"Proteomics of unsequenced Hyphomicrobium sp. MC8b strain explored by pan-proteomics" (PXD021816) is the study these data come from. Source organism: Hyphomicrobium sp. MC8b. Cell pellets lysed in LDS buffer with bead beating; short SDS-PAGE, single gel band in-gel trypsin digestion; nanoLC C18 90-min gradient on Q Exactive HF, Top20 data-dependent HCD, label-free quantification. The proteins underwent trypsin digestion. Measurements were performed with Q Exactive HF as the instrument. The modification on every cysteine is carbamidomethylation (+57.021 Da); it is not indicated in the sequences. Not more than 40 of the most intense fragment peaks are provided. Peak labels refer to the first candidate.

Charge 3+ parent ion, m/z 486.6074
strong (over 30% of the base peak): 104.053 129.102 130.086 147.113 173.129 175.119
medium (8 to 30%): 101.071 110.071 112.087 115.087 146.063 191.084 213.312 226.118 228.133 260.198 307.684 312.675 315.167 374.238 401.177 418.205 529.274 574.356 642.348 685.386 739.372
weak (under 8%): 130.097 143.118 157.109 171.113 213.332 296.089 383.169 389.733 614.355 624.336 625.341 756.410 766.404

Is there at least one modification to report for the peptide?
No modification to report.

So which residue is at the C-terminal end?
Lysine, K.

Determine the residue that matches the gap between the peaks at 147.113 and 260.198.
Gap 113.085: leucine or isoleucine (L/I), residue mass 113.084.

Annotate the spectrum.
147.113 y1 +K, 260.198 y2 +I, 374.238 y4 +GG, 574.356 y6 +SL, 401.177 b3 +ERD, 529.274 b4 +K, 642.348 b5 +L, 756.410 b6 +N, 129.102 y1-18, 130.086 y1-17, 685.386 y7-17, 383.169 b3-18, 624.336 b5-18, 312.675 b5-18^2, 739.372 b6-17, 143.118 int. LG-28, 171.113 int. LG, 228.133 int. LN, 315.167 int. SLGG, 101.071 Q immonium, 112.087 R-17 immonium

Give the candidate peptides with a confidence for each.
ERDKLNQSLGGIK (99%)